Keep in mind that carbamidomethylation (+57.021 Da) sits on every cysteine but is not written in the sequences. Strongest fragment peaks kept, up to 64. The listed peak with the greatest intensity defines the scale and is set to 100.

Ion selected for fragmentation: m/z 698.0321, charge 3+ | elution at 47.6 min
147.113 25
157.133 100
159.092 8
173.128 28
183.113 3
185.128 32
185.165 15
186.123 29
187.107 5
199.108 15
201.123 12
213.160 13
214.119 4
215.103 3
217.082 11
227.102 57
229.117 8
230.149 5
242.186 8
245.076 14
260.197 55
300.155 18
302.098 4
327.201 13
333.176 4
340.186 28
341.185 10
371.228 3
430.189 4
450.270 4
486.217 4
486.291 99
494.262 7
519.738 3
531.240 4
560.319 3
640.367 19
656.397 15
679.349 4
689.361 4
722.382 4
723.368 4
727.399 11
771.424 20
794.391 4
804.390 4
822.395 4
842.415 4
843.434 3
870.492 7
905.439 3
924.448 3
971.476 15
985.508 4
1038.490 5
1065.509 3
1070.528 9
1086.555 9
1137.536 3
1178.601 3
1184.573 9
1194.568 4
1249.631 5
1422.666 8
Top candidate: ALDEGKTKYTDVDGIPELK (confidence 99%)
Molecular formula: C92H150N22O33; Matched intensity: 71%; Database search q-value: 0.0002; Protein: aspartate transaminase (SAMN04488557_0821, A0A1I7MZB9); Observed mass: 2091.074 Da; Order taken from the database: A1-L2, E4-G5, K6-T7, Y9-D11, G14-I15, P16-E17
Fragment ions: 147.113 (y1), 157.133 (a2), 185.128 (b2), 186.123 (internal GK), 187.107 (internal DV-CO), 199.108 (internal PE-CO), 201.123 (internal LD-CO), 215.103 (internal DV), 217.082 (internal TD), 227.102 (internal PE), 229.117 (internal LD), 230.149 (internal KT), 242.186 (y2-H2O), 245.076 (internal DE), 260.197 (y2), 300.155 (b3), 302.098 (internal DEG), 340.186 (internal IPE), 371.228 (y3-H2O), 430.189 (internal DEGK), 486.217 (b5), 486.291 (y4), 494.262 (internal TKYT), 656.397 (y6), 689.361 (y12++), 771.424 (y7), 870.492 (y8), 1249.631 (y11)

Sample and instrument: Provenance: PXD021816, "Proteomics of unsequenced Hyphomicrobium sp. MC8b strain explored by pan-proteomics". The sample was obtained from Hyphomicrobium sp. MC8b. Experimental condition: strain: MC8b; material: cells; medium: mineral minimal medium; time: exponential phase; genome: PRJEB40967. Proteolysis: trypsin. Spectrometer: Q Exactive HF.